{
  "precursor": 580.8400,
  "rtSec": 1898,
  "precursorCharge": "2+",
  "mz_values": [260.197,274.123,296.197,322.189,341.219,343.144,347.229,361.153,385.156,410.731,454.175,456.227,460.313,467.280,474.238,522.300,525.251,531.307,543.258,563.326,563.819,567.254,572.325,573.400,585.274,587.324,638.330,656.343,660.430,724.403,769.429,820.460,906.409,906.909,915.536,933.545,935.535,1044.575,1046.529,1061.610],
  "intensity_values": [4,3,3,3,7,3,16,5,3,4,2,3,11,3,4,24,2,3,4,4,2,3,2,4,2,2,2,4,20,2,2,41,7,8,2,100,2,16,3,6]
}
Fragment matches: 260.197 y2; 274.123 internal-LC[Carbamidomethyl]; 341.219 b3; 343.144 internal-LC[Carbamidomethyl]S-H2O; 347.229 y3; 361.153 internal-LC[Carbamidomethyl]S; 410.731 y7^2+; 460.313 y4; 467.280 y8^2+; 474.238 internal-LC[Carbamidomethyl]SL; 522.300 y9-H2O^2+; 531.307 y9^2+; 572.325 p-NH3^2+; 573.400 y5; 660.430 y6; 820.460 y7; 915.536 y8-H2O; 933.545 y8; 1044.575 y9-NH3; 1061.610 y9
Sequences that fit:
* VQLC[Carbamidomethyl]SLLSIK	0.99
Mods: carbamidomethylation on C4
Molecular formula: C51H93N13O15S
Monoisotopic mass: 1159.6635 Da
Explained intensity: 81%
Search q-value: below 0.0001
Taxon: Myxococcus xanthus
Measured neutral mass: 1159.665 Da

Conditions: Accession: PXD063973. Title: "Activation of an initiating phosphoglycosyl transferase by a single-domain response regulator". This one is from Myxococcus xanthus DK 1622. Experimental condition: strain: DK1622 background; material: cells. Digest: trypsin. Instrument used: Orbitrap Exploris 480. Fragmentation used: HCD.